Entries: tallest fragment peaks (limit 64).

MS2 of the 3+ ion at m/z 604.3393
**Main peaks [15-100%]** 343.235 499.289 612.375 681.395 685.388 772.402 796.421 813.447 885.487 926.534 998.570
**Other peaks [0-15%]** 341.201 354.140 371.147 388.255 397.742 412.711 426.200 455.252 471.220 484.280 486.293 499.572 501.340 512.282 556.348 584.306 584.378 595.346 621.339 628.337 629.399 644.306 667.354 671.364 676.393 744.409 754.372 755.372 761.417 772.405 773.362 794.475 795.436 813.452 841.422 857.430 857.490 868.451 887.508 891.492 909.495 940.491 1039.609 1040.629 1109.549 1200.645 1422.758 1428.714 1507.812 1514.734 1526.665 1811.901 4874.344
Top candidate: KLEQLC[Carbamidomethyl]IIQENVPVK, 0.99
Molecular formula: C80H139N21O24S
Precursor mass error: -3.4 ppm
Share of listed intensity explained: 73%
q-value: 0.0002
Precursor neutral mass: 1809.996 Da
Matched peaks:
y3: 343.235
y8-NH3++: 455.252
internal QENV: 471.220
internal LEQL: 484.280
b4: 499.289
y5: 556.348
a5: 584.378
b5-NH3: 595.346
b5: 612.375
b10++: 628.337
y6: 685.388
a6: 744.409
b6-NH3: 755.372
b6: 772.402
y7-H2O: 795.436
y7-NH3: 796.421
y7: 813.447
a7: 857.490
b7-NH3: 868.451
b7: 885.487
y8-NH3: 909.495
y8: 926.534
b8: 998.570
y9: 1039.609

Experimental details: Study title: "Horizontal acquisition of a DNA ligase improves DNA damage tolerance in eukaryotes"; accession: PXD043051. Material from Adineta vaga was analysed. Sample details: material: whole animal soluble protein extract. Digestion protease: trypsin. MS instrument: timsTOF Pro.